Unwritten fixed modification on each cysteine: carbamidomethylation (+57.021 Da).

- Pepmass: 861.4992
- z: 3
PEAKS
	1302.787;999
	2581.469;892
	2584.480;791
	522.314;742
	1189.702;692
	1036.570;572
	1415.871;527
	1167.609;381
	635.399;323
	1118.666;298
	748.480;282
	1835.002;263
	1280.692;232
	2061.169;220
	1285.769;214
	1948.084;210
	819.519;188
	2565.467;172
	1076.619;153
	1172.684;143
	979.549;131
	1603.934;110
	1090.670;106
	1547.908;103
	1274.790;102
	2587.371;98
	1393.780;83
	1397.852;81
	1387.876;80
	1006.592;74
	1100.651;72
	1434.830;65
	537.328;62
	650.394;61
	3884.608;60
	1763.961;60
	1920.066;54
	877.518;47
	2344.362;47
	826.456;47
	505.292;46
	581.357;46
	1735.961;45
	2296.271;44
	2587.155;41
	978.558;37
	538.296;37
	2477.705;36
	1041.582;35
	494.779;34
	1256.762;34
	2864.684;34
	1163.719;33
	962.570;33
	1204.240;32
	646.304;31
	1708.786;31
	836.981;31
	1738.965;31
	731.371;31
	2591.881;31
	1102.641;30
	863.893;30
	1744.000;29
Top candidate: HTGIKIVQQIAILMGCAILPHLR - 99%
PTMs: only the fixed ones | Monoisotopic mass: 2581.4713 Da | Error: +1.7 ppm | Bond coverage: 13 of 22 | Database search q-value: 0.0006 | Species: Mus musculus | Order taken from the database: H1-T2, G3-I6, V7-Q8, Q9-I10, P20-R23
Peaks accounted for:
494.779,b9-NH3²⁺
505.292,y4-NH3
522.314,y4
635.399,y5
650.394,b6
748.480,y6
819.519,y7
877.518,b8
979.549,y8
1036.570,y9
1090.670,a10
1100.651,b10-H2O
1118.666,b10
1167.609,y10
1172.684,y21²⁺
1189.702,b11
1274.790,a12
1280.692,y11
1285.769,b12-NH3
1302.787,b12
1387.876,a13
1393.780,y12
1397.852,b13-H2O
1415.871,b13
1603.934,b15
1735.961,a16
1763.961,b16
1835.002,b17
1948.084,b18
2061.169,b19
2344.362,y21

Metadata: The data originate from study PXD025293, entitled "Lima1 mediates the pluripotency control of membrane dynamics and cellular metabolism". Species: Mus musculus. Sample conditions: treatment: proximity-dependent biotinylation of Lima1 interactors; extract: anti-biotin antibody enrichment of biotinylated peptides. Digestion protease: trypsin. Instrument for these spectra: timsTOF Pro. These are deconvoluted peaks, so an ion of higher charge, the precursor included, can appear at its 1+ m/z.